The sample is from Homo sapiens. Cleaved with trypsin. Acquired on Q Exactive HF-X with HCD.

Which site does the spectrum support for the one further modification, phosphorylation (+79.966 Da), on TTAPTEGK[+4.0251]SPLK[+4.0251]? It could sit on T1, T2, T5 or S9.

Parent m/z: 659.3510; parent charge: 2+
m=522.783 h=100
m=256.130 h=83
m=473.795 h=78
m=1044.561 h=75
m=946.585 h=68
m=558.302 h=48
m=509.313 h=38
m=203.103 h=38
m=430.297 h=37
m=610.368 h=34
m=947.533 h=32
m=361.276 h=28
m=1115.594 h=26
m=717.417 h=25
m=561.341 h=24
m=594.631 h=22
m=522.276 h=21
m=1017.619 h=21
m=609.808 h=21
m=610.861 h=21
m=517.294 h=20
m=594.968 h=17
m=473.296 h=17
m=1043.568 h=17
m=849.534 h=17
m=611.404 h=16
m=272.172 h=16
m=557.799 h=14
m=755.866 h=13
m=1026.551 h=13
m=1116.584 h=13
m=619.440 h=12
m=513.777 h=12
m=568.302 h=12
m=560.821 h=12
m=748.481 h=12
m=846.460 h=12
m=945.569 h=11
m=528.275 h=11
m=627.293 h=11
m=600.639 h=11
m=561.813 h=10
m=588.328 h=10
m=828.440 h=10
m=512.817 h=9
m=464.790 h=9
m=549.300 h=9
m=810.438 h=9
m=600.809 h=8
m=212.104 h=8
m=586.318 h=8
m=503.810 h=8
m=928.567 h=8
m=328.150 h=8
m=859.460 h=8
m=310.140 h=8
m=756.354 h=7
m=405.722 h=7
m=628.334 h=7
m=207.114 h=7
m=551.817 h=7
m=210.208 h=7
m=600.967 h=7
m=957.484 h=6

Supporting ion data: y4 at 528.275, y6 at 717.417 and y7 at 846.460. Fit: S9, not T5. Supporting ion data: y9²⁺ at 522.783, y10²⁺ at 558.302 and y9 at 1044.561. Fit: S9, not T2. Ion evidence (y9²⁺ at 522.783, y10²⁺ at 558.302 and y9 at 1044.561) fits S9, not T1. Localized to S9: TTAPTEGK[+4.0251]S[+79.9663]PLK[+4.0251].

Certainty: near certain, 99%
Matched peaks: 361.28 y3, 528.28 y4, 717.42 y6, 846.46 y7, 1044.56 y9, 522.78 y9²⁺, 1115.59 y10, 558.30 y10²⁺, 203.10 b2, 430.30 y4-H3PO4, 619.44 y6-H3PO4, 748.48 y7-H3PO4, 849.53 y8-H3PO4, 946.59 y9-H3PO4, 1026.55 y9-H2O, 473.80 y9-H3PO4²⁺, 513.78 y9-H2O²⁺, 1017.62 y10-H3PO4, 509.31 y10-H3PO4²⁺, 549.30 y10-H2O²⁺, 256.13 b3-H2O, 610.37 parent-H3PO4²⁺, 310.14 PTE-H2O internal, 328.15 PTE internal, 517.29 PTEGK[+4.0251] internal